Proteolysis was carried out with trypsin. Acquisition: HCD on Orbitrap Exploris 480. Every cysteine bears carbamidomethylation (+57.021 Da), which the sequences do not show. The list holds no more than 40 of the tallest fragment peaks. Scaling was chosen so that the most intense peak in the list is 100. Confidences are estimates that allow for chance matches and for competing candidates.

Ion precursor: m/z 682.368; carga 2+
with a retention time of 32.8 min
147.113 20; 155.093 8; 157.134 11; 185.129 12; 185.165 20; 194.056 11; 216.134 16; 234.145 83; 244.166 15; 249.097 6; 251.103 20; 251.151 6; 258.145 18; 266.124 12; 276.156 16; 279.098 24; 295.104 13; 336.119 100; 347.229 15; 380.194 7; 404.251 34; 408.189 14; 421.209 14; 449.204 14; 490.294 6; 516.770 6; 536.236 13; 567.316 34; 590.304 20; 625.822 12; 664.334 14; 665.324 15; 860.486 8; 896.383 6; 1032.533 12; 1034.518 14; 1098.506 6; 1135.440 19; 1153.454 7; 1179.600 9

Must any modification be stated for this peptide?
None to report.

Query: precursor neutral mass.
Using (m/z − 1.00728) × 2, the mass is 1362.721 Da.

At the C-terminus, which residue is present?
It is lysine (K).

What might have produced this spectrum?
LAFGDGKDKTSPK, confident

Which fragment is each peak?
mz,ion
147.113,y1
157.134,a2
185.129,b2
244.166,y2
516.770,y10 2+
590.304,y11 2+
625.822,y12 2+
860.486,y8
1032.533,y10
1179.600,y11

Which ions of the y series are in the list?
y1, y2, y8, y10, y11 and y12.

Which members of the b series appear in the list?
b2.